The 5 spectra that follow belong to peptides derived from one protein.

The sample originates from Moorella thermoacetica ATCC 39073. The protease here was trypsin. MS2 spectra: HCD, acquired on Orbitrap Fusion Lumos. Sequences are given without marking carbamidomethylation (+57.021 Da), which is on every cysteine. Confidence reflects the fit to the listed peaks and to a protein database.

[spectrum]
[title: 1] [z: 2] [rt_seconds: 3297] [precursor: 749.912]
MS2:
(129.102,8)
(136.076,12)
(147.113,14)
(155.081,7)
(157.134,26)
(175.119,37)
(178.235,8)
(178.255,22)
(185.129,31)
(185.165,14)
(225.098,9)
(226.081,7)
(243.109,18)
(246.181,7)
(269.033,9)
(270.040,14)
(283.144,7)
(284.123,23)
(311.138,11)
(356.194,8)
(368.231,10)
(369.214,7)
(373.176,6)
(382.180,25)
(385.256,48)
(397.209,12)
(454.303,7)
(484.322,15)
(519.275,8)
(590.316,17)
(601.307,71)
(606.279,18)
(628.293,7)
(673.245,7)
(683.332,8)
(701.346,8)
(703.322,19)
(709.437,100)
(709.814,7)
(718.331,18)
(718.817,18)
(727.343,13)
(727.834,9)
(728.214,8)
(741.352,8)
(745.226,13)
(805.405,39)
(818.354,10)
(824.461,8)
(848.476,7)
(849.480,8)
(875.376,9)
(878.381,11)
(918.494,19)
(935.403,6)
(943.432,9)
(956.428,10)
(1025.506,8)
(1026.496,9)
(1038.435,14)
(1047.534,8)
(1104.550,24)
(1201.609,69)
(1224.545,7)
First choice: ALLPGEISQASGEVK
P(correct): 99%
Peak identities: 129.102: y1-H2O, 147.113: y1, 157.134: a2, 185.129: b2, 246.181: y2, 284.123: int. PGE, 397.209: int. LPGE, 519.275: y5, 590.316: y6, 601.307: y12++, 701.346: y7-NH3, 805.405: y8, 918.494: y9, 1047.534: y10, 1104.550: y11, 1201.609: y12

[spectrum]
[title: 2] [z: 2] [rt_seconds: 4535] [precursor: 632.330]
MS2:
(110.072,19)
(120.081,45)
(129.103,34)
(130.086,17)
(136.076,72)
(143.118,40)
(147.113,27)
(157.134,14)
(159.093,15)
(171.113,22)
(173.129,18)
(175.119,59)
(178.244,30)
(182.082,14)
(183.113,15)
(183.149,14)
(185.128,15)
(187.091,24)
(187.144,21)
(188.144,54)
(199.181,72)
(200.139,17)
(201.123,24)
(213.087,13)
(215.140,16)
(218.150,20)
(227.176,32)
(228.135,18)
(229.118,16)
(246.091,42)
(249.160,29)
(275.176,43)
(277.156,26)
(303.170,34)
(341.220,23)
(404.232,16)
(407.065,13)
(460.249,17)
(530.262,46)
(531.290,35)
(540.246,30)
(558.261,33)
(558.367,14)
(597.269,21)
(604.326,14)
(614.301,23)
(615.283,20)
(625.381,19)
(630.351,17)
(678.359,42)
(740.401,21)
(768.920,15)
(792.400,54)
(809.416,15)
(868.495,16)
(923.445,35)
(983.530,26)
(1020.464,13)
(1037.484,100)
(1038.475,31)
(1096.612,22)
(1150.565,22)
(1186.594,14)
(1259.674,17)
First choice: ILNMNFAAVDR
P(correct): 99%
Peak identities: 120.081: immonium F, 175.119: y1, 199.181: a2, 227.176: b2, 341.220: b3, 460.249: y4, 531.290: y5, 678.359: y6, 792.400: y7, 923.445: y8, 1020.464: y9-NH3, 1037.484: y9, 1150.565: y10

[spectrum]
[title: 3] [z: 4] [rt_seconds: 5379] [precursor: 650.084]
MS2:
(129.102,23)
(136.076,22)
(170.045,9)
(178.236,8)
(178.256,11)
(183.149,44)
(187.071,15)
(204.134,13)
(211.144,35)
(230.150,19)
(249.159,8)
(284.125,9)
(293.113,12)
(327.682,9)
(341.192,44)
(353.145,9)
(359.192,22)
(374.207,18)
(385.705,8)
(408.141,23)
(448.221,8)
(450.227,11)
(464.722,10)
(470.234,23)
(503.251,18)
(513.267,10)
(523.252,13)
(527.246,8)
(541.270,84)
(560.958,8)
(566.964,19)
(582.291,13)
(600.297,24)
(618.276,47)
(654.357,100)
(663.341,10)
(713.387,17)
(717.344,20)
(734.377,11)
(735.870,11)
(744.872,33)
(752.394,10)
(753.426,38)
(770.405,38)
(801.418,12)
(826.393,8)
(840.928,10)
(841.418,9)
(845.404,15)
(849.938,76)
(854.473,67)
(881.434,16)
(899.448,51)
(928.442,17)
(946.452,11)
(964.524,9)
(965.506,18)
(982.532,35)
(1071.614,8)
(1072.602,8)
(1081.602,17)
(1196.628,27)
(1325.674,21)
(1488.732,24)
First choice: TKEPGSLGEPLYEDVQTVLAEHGK
P(correct): 99%
Peak identities: 129.102: y1-H2O, 136.076: immonium Y, 183.149: int. PL-CO, 187.071: int. GE, 204.134: y2, 211.144: int. PL, 230.150: b2, 284.125: int. EPG, 293.113: int. YE, 327.682: y6++, 341.192: y3, 359.192: b3, 374.207: int. PLY, 385.705: b8++, 408.141: int. YED, 450.227: b9++, 470.234: y4, 503.251: int. EPLY, 513.267: b5, 541.270: y5, 566.964: y15+++, 582.291: b6-H2O, 600.297: b6, 618.276: int. PLYED, 654.357: y6, 663.341: y12++, 713.387: b7, 717.344: int. PLYEDV, 735.870: y13-H2O++, 744.872: y13++, 752.394: b8-H2O, 753.426: y7, 770.405: b8, 801.418: y14++, 840.928: y15-H2O++, 841.418: y15-NH3++, 849.938: y15++, 854.473: y8, 881.434: b9-H2O, 899.448: b9, 964.524: y9-H2O, 965.506: y9-NH3, 982.532: y9, 1081.602: y10, 1196.628: y11, 1325.674: y12, 1488.732: y13

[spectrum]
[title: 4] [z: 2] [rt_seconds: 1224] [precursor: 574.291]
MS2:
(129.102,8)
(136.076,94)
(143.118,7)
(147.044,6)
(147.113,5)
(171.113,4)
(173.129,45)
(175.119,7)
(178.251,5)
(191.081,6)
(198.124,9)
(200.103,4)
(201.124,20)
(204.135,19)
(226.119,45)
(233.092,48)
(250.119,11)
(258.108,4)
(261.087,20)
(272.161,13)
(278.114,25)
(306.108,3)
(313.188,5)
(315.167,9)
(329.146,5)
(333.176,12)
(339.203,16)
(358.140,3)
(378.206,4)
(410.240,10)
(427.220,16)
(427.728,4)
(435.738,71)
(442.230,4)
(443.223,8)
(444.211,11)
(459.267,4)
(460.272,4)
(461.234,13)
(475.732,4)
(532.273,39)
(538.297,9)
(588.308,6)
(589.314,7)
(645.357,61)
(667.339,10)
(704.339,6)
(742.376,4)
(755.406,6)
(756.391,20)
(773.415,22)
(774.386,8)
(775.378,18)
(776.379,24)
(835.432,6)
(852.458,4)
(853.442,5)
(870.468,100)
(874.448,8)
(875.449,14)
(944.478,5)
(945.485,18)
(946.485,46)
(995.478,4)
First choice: YNPQLAQEGK
P(correct): 99%
Peak identities: 129.102: y1-H2O, 136.076: immonium Y, 147.113: y1, 198.124: int. PQ-CO, 200.103: int. AQ, 204.135: y2, 226.119: int. PQ, 250.119: a2, 258.108: int. QE, 261.087: b2-NH3, 278.114: b2, 313.188: int. QLA, 315.167: y3-H2O, 329.146: int. AQE, 333.176: y3, 339.203: int. PQL, 358.140: b3-NH3, 378.206: y7-H2O++, 410.240: int. PQLA, 427.220: y8-NH3++, 435.738: y8++, 442.230: int. LAQE, 443.223: y4-H2O, 444.211: y4-NH3, 461.234: y4, 532.273: y5, 538.297: int. PQLAQ, 645.357: y6, 667.339: int. PQLAQE, 755.406: y7-H2O, 756.391: y7-NH3, 773.415: y7, 852.458: y8-H2O, 853.442: y8-NH3, 870.468: y8
Probable second peptide in the scan: TVAVADEQGVR, charge 2, m/z 572.80; its peaks: 175.119: y1, 201.124: b2, 272.161: b3, 459.267: y4, 588.308: y5, 944.478: y9

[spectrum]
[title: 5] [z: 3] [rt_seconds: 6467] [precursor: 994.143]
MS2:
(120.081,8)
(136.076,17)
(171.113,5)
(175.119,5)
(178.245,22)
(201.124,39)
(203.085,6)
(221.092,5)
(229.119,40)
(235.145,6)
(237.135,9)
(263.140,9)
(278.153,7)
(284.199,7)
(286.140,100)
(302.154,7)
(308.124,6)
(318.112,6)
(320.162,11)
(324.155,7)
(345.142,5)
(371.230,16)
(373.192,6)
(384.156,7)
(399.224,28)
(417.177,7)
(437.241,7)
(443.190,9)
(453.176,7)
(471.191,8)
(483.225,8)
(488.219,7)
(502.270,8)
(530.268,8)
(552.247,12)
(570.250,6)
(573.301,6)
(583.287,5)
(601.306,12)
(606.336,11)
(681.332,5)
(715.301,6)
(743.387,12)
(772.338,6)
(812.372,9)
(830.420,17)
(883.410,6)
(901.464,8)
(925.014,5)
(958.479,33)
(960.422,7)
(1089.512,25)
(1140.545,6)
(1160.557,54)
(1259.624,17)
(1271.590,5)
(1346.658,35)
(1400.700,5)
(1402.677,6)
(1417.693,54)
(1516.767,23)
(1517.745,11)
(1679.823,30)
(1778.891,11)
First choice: DLGLMAMSYGYVYVASVAMGASHSQLMK
P(correct): 99%
Peak identities: 136.076: immonium Y, 171.113: int. LG, 201.124: a2, 203.085: int. MA, 221.092: int. YG, 229.119: b2, 235.145: int. YV-CO, 263.140: int. YV, 278.153: y2, 284.199: int. LGL, 286.140: b3, 302.154: int. GLM, 308.124: int. SYG, 320.162: int. GYV, 371.230: a4, 373.192: int. QLM, 384.156: int. YGY, 399.224: b4, 471.191: int. SYGY, 483.225: int. YGYV, 502.270: y4-NH3, 530.268: b5, 583.287: b6-H2O, 601.306: b6, 606.336: y5, 743.387: y6, 830.420: y7, 901.464: y8, 958.479: y9, 1089.512: y10, 1160.557: y11, 1259.624: y12, 1346.658: y13, 1417.693: y14, 1516.767: y15, 1679.823: y16, 1778.891: y17

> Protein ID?
Pyruvate:ferredoxin oxidoreductase (Moth_0064, Q2RMD6).

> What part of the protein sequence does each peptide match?
TKEPGSLGEPLYEDVQTVLAEHGK (328-351), ILNMNFAAVDR (594-604), ALLPGEISQASGEVK (929-943), DLGLMAMSYGYVYVASVAMGASHSQLMK (1028-1055), YNPQLAQEGK (1103-1112).

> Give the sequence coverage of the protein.
The peptides cover 88 of the 1171 residues, i.e. 8%.